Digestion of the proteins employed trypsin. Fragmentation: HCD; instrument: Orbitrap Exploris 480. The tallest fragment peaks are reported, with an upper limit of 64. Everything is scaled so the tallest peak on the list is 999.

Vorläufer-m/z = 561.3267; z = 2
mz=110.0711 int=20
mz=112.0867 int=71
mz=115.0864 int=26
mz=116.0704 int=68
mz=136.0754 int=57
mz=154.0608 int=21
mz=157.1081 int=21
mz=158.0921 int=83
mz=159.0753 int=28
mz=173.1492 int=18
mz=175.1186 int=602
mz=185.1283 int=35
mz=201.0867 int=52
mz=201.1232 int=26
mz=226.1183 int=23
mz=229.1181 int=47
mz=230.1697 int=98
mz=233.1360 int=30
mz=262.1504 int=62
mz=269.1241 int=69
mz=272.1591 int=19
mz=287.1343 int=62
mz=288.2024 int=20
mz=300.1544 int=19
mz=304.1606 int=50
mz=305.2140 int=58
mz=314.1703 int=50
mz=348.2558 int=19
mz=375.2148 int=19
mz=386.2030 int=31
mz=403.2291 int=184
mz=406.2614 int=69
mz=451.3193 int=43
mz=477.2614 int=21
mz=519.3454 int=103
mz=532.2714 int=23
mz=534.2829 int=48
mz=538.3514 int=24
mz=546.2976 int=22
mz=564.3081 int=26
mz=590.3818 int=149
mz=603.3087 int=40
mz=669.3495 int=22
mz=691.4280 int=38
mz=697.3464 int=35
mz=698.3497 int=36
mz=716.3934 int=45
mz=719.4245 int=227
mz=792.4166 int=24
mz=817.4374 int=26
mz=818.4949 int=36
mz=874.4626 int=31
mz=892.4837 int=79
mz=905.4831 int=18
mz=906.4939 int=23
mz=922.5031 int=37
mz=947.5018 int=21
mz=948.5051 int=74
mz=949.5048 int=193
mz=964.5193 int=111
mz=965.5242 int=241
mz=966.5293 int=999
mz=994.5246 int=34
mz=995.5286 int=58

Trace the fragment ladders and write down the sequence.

The precursor has m/z 561.3267 and charge 2+, which gives a neutral mass of 1120.639 Da.

y series | from C-terminus | start H2O + H+ (19.018):
y1 175.1186: +156.1008 = R
y2 304.1606: +129.0420 = E
y3 403.2291: +99.0685 = V
y4 532.2714: +129.0423 = E
y5 603.3087: +71.0373 = A
y6 716.3934: +113.0847 = L/I
What is left from the last y ion to MH+: 405.25 = T with the terminal +304.21

b series (read from the N-terminus; start 1.007, a proton):
b1 406.2614: +405.2541 = T with the terminal +304.21
b2 519.3454: +113.0840 = L/I
b3 590.3818: +71.0364 = A
b4 719.4245: +129.0427 = E
b5 818.4949: +99.0704 = V
The whole peptide (MH+ - H2O) lies 285.14 above the last b ion, matching tentatively E + R, or V + W, order unknown

Peptide: [TMTpro]-TLAEVER | calculated mass: 1120.641 Da. Caveat: nothing in these steps tells L from I.

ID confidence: 99%
Assigned peaks: 175.1186: y1; 719.4245: b4; 403.2291: y3; 590.3818: b3; 519.3454: b2; 158.0921: y1-NH3; 112.0867: immonium R-NH3; 406.2614: b1; 287.1343: y2-NH3; 305.2140: tag ion; 304.1606: y2; 314.1703: int LAE; 716.3934: y6; 603.3087: y5; 691.4280: a4; 818.4949: b5; 386.2030: y3-NH3; 532.2714: y4; 157.1081: y1-H2O; 300.1544: int AEV